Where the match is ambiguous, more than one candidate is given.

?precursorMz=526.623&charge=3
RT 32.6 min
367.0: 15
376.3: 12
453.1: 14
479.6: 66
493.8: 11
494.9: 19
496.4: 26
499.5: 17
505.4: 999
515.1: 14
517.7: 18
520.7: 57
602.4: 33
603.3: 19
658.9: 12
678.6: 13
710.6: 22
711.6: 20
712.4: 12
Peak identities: 602.4 (b8++) | 520.7 (precursor-H2O+++)
Matches:
1) (tmt)-MELERSIDISR, 90%
Intensity explained: 6% | Bonds covered: 1 of 10 | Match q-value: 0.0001 | From protein: Protein FAM184A (FAM184A, Q8NB25) | Protein's organism: Homo sapiens | Measured neutral mass: 1576.847 Da | Stretches of unproven order: M1-D8, I9-R11

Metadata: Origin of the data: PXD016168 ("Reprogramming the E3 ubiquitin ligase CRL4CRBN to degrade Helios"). The sample was sourced from Homo sapiens. Recorded for this sample: run type: fraction series; strain: Jurkat; material: cells; health: T-cell acute lymphoblastic leukemia cell line; time: 4 hours; tmt channels: vehicle (DMSO) x3, ALV1 1 µM, ALV2 1 µM; fraction: 8. Proteolysis was carried out with trypsin. Fragmentation by CID; spectra measured on Orbitrap Fusion Lumos. Expect fragment mass errors of up to 0.5 m/z.